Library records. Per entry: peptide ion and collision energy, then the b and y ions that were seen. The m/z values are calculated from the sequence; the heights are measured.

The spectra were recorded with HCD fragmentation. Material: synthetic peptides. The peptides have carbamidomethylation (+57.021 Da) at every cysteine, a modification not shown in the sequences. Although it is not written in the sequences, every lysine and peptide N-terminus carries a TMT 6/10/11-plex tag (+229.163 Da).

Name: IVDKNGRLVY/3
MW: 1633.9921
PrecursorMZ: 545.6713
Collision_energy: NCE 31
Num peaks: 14
182.081 11 y1
281.150 6 y2
343.254 14 b1
442.323 7 b2
457.807 14 b4(2+)
514.829 13 b5(2+)
539.832 100 y7(2+)
543.340 12 b6(2+)
557.350 48 b3
597.346 9 y8(2+)
621.390 3 b7(2+)
646.880 42 y9(2+)
721.399 5 y6
727.466 3 b9(2+)

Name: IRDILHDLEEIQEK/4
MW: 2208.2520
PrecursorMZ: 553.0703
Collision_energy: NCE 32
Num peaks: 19
307.695 1 b3(2+)
317.192 4 y3(2+)
364.884 8 b7(3+)
373.734 2 y4(2+)
376.276 26 y1
402.578 4 b8(3+)
445.592 15 b9(3+)
488.607 31 b10(3+)
505.318 44 y2
526.301 3 b11(3+)
546.822 31 b7(2+)
603.364 13 b8(2+)
614.382 2 b3
633.377 33 y3
667.885 34 b9(2+)
732.406 100 b10(2+)
746.461 3 y4
788.948 13 b11(2+)
852.978 2 b12(2+)

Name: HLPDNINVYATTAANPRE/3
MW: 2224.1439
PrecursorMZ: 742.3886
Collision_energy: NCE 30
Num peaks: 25
346.700 5 b4(2+)
367.229 8 b1
401.214 11 y3
403.722 38 b5(2+)
460.264 42 b6(2+)
480.313 27 b2
515.257 9 y4
517.285 100 b7(2+)
566.819 57 b8(2+)
586.294 19 y5
648.351 9 b9(2+)
657.331 21 y6
683.869 6 b10(2+)
692.393 7 b4
734.393 2 b11(2+)
758.379 21 y7
806.436 13 b5
859.427 29 y8
919.520 8 b6
930.464 27 y9
1033.563 7 b7
1093.527 23 y10
1132.631 6 b8
1192.596 3 y11
1306.639 3 y12

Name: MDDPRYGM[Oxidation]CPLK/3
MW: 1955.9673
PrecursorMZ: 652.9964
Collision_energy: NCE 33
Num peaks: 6
361.211 1 b1
376.276 3 y1
476.238 5 b2
586.413 5 y3
591.265 100 b3
683.862 75 y9(2+)